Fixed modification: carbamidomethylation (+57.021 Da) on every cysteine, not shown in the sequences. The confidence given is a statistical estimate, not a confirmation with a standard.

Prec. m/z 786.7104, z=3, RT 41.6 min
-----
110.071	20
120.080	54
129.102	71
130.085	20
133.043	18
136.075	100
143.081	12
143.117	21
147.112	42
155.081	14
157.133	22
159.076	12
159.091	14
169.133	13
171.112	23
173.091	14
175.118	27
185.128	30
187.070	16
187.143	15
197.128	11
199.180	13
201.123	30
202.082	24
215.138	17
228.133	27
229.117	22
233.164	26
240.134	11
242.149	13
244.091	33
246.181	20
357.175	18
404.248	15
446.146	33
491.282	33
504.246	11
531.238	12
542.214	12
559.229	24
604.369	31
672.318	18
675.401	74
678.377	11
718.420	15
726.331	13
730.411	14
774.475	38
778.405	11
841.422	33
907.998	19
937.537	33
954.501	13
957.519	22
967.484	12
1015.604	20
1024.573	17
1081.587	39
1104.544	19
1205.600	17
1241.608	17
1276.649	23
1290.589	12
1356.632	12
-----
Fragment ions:
147.11,y1 +K
246.18,y2 +V
404.25,y4 +SA
491.28,y5 +S
604.37,y6 +L
675.40,y7 +A
774.48,y8 +V
937.54,y9 +Y
1024.57,y10 +S
1081.59,y11 +G
1241.61,y12 +C
1356.63,y13 +D
202.08,b2 +NS
446.15,b4 +ED
559.23,b5 +L
672.32,b6 +I
129.10,y1-H2O
130.09,y1-NH3
542.21,b5-NH3
726.33,b7-NH3
531.24,a5
143.08,int AA
143.12,int VA-CO
155.08,int AT-H2O
157.13,int IA-CO
159.08,int SA
171.11,int VA
173.09,int AT
185.13,int IA
201.12,int LS
229.12,int DL
133.04,C(cam) immonium
136.08,Y immonium
Call: NSEDLIAATSDCGSYVALSSAVK (prob. 0.99)
Mods: only the fixed ones
Monoisotopic mass: 2357.1057 Da
Neutral mass: 2357.109 Da
Stretches of unproven order: N1-S2, E3-D4, A7-S10, S20-A21

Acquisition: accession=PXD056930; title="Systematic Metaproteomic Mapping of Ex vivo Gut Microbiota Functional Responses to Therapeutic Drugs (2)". Recorded for this sample: organism: human gut metagenome; material: feces (ex vivo cultured gut microbiota). Digest: trypsin. Acquisition details: instrument Orbitrap Exploris 480, fragmentation HCD.